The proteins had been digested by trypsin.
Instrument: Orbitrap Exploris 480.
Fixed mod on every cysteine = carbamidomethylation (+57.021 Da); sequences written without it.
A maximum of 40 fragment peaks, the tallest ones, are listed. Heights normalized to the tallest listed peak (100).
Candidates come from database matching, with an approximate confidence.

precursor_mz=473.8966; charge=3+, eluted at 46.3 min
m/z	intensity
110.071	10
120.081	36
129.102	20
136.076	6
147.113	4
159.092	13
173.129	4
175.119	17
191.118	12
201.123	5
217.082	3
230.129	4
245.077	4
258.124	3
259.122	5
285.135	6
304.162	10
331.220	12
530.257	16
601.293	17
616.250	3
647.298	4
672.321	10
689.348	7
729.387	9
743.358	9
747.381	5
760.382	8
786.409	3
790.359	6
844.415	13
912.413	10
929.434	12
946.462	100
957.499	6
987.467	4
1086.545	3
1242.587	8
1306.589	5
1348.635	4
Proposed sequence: IFGDHQDVM[Oxidation]SVR
Match probability: 25%
Next best: something else [75%]
Ions assigned: y_1 = 175.119, y_5^2 = 304.162, y_8 = 987.467, y_11 = 1306.589, b_8 = 912.413, y_7-CH4SO = 786.409, y_11-CH4SO = 1242.587, immonium H = 110.071, immonium F = 120.081